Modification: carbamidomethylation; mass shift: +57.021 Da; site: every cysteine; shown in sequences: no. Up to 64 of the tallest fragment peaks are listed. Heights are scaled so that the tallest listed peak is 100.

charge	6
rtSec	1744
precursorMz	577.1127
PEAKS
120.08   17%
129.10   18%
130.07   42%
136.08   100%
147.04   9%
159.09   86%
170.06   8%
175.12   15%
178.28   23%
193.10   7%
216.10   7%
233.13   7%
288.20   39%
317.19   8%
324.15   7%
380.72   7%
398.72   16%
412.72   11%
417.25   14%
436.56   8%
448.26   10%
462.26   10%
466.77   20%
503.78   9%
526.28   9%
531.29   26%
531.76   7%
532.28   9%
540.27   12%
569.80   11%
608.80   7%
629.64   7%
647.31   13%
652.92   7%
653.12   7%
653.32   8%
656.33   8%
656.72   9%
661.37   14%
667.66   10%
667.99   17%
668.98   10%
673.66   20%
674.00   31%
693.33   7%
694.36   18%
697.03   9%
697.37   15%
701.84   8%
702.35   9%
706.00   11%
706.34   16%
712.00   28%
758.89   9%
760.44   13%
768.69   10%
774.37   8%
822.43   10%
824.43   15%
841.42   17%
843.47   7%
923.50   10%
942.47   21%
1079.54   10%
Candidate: YPIEHGIITNWDDMEKIWHHTFYNELR (prob. 99%)
Modifications: none
Calculated mass: 3456.6350 Da
Precursor mass error: -0.7 ppm
Bond coverage: 15 of 26
Residues whose order the peaks leave open: Y1-I8, T9-N10, D13-E15, K16-I17
Assignments: immonium F = 120.08, immonium Y = 136.08, immonium W = 159.09, y_1 = 175.12, TN internal = 216.10, a_2 = 233.13, y_2 = 288.20, WH internal = 324.15, y_3 = 417.25, b_8²⁺ = 462.26, b_9-H2O²⁺ = 503.78, y_4 = 531.29, y_8-NH3²⁺ = 531.76, y_8²⁺ = 540.27, b_10²⁺ = 569.80, y_9²⁺ = 608.80, y_15³⁺ = 673.66, y_15³⁺ isotope = 674.00, y_10-NH3²⁺ = 693.33, y_5 = 694.36, y_10²⁺ = 701.84, y_10²⁺ isotope = 702.35, y_16³⁺ = 712.00, y_12²⁺ = 822.43, y_6 = 841.42, b_8 = 923.50, y_7 = 942.47, y_8 = 1079.54

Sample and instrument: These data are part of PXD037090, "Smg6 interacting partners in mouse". The sample was sourced from Mus musculus. Adult mouse testis lysate in nondenaturing buffer; IP with anti-SMG6, anti-SMG7 or rabbit IgG on Dynabeads Protein G; washed; nanoLC (C18, 30 min gradient) Orbitrap MS with HCD data-dependent acquisition. Recorded for this sample: material: chromatoid body from testis; genotype: control (Smg6 floxed, Ngn3-Cre negative); extract: DDX4 immunoprecipitation (chromatoid body isolation). The proteins were cleaved with trypsin. MS instrument: LTQ Orbitrap Elite | fragmentation: HCD.